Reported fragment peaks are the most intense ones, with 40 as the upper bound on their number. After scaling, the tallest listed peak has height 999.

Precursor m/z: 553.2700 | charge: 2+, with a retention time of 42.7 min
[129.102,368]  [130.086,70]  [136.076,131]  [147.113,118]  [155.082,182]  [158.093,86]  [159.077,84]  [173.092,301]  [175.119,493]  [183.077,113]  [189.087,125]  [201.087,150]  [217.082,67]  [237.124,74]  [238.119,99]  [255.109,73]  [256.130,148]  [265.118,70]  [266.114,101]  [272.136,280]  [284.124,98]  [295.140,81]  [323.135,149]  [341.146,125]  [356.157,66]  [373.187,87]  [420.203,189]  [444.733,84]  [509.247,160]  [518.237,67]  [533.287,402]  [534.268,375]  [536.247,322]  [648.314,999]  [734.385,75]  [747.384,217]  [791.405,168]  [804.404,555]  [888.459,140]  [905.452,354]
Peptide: EATGVDINMR
Estimated confidence: firm, 99%
Other contenders: none
Modified residues: none; Chemical formula: C44H76N14O17S; Intensity explained: 53%; Organism: Homo sapiens; Precursor neutral mass: 1104.525 Da
Peaks accounted for: 158.093 y1-NH3, 159.077 int(TG), 173.092 a2, 175.119 y1, 183.077 b2-H2O, 201.087 b2, 284.124 b3-H2O, 341.146 b4-H2O, 420.203 y3, 533.287 y4, 648.314 y5, 747.384 y6, 804.404 y7, 905.452 y8

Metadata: The sample was obtained from Homo sapiens. Protease for the digest: trypsin. Acquired with HCD fragmentation.